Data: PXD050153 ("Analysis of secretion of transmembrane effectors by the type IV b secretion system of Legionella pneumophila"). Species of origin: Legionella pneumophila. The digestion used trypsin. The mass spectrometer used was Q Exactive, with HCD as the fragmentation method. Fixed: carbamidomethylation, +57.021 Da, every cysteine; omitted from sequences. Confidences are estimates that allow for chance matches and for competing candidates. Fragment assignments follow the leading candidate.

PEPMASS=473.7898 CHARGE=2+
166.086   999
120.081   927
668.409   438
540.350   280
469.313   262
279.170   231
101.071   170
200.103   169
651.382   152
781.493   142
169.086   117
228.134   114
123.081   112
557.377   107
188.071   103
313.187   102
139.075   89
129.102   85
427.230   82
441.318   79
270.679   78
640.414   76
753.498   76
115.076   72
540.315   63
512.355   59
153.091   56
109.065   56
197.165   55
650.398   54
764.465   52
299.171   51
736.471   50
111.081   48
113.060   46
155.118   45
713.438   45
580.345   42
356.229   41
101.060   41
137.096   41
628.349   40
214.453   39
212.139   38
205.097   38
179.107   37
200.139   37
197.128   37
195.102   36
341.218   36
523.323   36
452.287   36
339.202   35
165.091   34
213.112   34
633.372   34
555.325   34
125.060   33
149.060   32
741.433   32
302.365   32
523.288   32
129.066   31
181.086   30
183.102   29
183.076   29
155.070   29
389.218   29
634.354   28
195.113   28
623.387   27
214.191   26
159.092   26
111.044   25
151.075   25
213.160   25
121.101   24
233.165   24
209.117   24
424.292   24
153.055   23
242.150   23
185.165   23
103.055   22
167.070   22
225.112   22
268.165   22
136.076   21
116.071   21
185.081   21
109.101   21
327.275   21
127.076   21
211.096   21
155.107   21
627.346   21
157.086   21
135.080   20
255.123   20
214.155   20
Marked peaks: 166.09 y1 +F | 279.17 y2 +L | 356.23 b3 +KIN | 469.31 b4 +I | 540.35 b5 +A | 270.68 b5^2 | 668.41 b6 +Q | 781.49 b7 +L | 389.22 y3-H2O | 339.20 b3-NH3 | 452.29 b4-NH3 | 523.32 b5-NH3 | 650.40 b6-H2O | 651.38 b6-NH3 | 764.47 b7-NH3 | 214.19 a2 | 441.32 a4 | 512.36 a5 | 640.41 a6 | 753.50 a7 | 200.10 internal AQ | 200.14 internal IN-CO | 214.16 internal QL-CO | 228.13 internal IN | 242.15 internal QL | 299.17 internal NIA | 313.19 internal IAQ | 341.22 internal INI | 427.23 internal NIAQ | 101.07 imm. Q | 120.08 imm. F
Best candidate: KINIAQLF [0.85]; or KLNIAQLF [0.10]
Mass alone cannot separate the I and L versions.
PTMs: none; Molecular formula: C45H75N11O11; Mass error: +0.3 ppm; Bonds covered: 5 of 7; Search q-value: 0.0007; Observed mass: 945.565 Da; Cleavage: one end was not made by the enzyme; Order not fixed by the main ion series: K1-N3